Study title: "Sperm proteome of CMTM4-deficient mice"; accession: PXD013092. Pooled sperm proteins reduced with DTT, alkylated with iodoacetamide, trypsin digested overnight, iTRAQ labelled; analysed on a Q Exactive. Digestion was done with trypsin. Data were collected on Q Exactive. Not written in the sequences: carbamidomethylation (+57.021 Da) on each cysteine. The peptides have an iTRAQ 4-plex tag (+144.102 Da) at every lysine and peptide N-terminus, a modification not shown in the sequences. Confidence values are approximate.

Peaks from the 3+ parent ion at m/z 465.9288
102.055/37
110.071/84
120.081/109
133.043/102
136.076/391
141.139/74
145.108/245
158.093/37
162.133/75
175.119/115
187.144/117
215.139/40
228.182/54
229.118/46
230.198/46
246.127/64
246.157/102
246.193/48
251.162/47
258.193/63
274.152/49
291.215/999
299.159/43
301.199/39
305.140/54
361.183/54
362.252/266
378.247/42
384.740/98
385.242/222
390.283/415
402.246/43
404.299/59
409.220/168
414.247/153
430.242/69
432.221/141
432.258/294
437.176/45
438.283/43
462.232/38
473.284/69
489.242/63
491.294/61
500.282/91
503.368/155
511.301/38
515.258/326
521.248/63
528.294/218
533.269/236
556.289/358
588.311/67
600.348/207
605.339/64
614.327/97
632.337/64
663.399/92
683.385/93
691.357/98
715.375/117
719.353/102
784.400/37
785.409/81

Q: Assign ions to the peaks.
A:
y1 291.215
y2 390.283
y3 503.368
y4 663.399
y6^2+ 432.258
b1 274.152
b2 361.183
b3 432.221
b4 533.269
b5 632.337
b4-18 515.258
b5-18 614.327
b6-18 715.375
a1 246.157
E immonium 102.055
C(cam) immonium 133.043
tag ion 145.108

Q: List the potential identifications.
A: ESATVTCLVK
Conf.: 0.99

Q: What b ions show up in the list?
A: b1, b2, b3, b4 and b5.

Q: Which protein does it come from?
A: Immunoglobulin heavy constant mu (Ighm, P01872), residues 346 to 355.